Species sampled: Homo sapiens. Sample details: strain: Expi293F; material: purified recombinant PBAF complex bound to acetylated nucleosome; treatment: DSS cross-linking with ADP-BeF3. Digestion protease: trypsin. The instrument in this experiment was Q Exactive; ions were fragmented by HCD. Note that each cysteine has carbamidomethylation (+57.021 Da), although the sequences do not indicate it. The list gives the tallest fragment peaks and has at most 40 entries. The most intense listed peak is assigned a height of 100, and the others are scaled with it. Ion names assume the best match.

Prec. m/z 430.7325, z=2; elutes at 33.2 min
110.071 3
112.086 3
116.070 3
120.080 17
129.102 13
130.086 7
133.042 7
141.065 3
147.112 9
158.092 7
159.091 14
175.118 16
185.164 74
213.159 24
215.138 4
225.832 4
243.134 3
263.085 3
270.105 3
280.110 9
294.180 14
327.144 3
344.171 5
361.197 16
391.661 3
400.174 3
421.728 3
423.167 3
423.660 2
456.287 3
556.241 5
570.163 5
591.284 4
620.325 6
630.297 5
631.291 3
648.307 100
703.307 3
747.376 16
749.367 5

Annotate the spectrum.
175.118 y(1), 361.197 y(2), 591.284 y(4), 648.307 y(5), 747.376 y(6), 213.159 b(2), 158.092 y(1)-NH3, 344.171 y(2)-NH3, 630.297 y(5)-H2O, 185.164 a(2), 421.728 prec-H2O(2+), 112.086 R-NH3 immonium, 159.091 W immonium

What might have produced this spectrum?
LVGTEWR
How sure: confident

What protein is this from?
Protein polybromo-1 (PBRM1, Q86U86), residues 1412 to 1418.

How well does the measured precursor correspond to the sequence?
The calculated m/z comes out at 430.7349, for an error of -5.5 ppm.

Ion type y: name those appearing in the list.
y1, y2, y4, y5 and y6.

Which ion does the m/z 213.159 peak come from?
The peak at m/z 213.159 belongs to b(2), i.e. the first 2 residues (LV), charge 1+.